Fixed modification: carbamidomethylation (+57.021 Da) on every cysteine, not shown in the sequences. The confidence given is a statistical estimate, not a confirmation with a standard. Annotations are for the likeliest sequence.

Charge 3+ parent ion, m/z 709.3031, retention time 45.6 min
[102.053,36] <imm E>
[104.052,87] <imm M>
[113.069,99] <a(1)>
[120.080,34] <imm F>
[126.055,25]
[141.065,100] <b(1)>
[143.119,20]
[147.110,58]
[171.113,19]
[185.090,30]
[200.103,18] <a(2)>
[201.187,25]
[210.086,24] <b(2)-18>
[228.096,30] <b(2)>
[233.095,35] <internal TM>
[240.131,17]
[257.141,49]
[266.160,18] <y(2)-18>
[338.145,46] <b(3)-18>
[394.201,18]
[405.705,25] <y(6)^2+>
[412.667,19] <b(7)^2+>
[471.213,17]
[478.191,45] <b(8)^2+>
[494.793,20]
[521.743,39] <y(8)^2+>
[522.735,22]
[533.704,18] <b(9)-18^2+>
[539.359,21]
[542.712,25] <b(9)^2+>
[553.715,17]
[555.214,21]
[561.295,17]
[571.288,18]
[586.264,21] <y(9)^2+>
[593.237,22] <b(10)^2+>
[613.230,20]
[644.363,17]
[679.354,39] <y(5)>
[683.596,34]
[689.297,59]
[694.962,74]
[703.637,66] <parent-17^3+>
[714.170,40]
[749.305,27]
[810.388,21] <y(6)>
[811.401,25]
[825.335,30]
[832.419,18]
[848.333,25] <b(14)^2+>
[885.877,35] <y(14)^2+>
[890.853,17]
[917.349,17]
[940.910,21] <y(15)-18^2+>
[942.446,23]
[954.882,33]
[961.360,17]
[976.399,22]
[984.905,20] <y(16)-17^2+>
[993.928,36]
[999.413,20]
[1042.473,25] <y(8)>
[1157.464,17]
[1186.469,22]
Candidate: (carb)-PSQMEHAMETMMFTFHK [75%]

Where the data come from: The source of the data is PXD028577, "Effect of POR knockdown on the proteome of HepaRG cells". This sample is of Homo sapiens origin. Experimental condition: strain: HepaRG; material: differentiated HepaRG cells. Protease used: trypsin. Instrument = 6550 iFunnel Q-TOF LC/MS.